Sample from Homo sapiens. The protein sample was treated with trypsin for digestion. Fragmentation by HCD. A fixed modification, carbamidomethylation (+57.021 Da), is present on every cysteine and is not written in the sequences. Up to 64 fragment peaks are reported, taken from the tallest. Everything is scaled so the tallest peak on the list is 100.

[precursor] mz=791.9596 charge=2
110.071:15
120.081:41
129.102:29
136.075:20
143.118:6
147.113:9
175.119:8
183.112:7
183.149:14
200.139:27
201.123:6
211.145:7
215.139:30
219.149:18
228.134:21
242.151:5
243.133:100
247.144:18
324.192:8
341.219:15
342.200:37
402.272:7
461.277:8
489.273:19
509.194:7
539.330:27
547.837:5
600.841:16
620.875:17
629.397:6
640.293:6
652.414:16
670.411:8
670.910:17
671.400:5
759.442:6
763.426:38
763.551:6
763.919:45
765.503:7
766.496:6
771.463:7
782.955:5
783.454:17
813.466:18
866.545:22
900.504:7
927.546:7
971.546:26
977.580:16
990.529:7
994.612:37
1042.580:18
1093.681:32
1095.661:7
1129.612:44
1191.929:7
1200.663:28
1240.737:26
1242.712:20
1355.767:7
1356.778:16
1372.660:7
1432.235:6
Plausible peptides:
* IEVFVQTLLHLAAK via the M+1 peak (0.90)
Theoretical neutral mass: 1580.9290 Da | Share of listed intensity explained: 58% | Backbone bonds with an ion: 10 of 13 | Protein: Nuclear cap-binding protein subunit 1 (NCBP1, Q09161) | Location: 544-557 | Taxon: Homo sapiens | Residues whose order the peaks leave open: I1-E2, L11-A13
Marked peaks: 147.113 is y1, 402.272 is y4, 539.330 is y5, 652.414 is y6, 765.503 is y7, 866.545 is y8, 994.612 is y9, 1093.681 is y10, 1240.737 is y11, 620.875 is y11^2, 670.411 is y12^2, 243.133 is b2, 342.200 is b3, 489.273 is b4, 129.102 is y1-H2O, 200.139 is y2-H2O, 201.123 is y2-NH3, 977.580 is y9-NH3, 324.192 is b3-H2O, 215.139 is a2, 461.277 is a4, 782.955 is precursor-NH3^2, 219.149 is int VF-CO, 228.134 is int VQ, 247.144 is int VF, 110.071 is imm H, 120.081 is imm F, 670.910 is y12^2 isotope, 783.454 is precursor-NH3^2 isotope